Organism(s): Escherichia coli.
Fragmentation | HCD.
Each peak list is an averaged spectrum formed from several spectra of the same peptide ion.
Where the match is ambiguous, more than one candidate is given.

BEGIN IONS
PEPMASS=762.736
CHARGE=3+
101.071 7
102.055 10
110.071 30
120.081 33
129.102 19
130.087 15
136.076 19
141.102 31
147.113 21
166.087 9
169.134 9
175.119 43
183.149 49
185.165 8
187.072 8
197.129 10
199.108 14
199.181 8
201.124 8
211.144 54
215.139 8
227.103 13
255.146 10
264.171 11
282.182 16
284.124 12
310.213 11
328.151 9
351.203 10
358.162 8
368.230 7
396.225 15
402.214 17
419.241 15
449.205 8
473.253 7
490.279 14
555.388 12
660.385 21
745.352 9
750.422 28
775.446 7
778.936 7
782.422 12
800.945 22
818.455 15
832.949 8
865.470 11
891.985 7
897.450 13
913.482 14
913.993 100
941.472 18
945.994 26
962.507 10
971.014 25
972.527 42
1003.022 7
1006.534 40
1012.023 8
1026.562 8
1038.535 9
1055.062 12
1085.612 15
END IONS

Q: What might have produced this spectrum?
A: LPANPETPVIM[Oxidation]IGPGTGIAPFR with a sodium ion in place of a proton (+21.982 Da) (unlocalised) (prob. 99%)

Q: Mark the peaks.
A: imm. F (120.081), int. PV-CO (169.134), y1 (175.119), a2 (183.149), int. PV (197.129), int. TP (199.108), b2 (211.144), b3-H2O (264.171), b3 (282.182), int. PVI (310.213), a4 (368.230), b4 (396.225), y3-NH3 (402.214), y3 (419.241), int. E[Cation:Na]TPV (449.205), y4-NH3 (473.253), y4 (490.279), y6 (660.385), b7 (745.352), y8 (818.455), a9 (913.482), y18-CH4SO++ (913.993), b9 (941.472), y18++ (945.994), y19-CH4SO++ (971.014), y10 (972.527), y19++ (1003.022), y20-CH4SO++ (1006.534), y20++ (1038.535), y11 (1085.612)

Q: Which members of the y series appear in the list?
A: y1, y3, y4, y6, y8, y10, y11, y18, y19 and y20.

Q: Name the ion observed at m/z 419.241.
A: m/z: 419.241 | Ion: y3 | Description: the last 3 residues (PFR), charge 1+

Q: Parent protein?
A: Sulfite reductase [NADPH] flavoprotein alpha-component (cysJ, P38038), residues 447 to 468.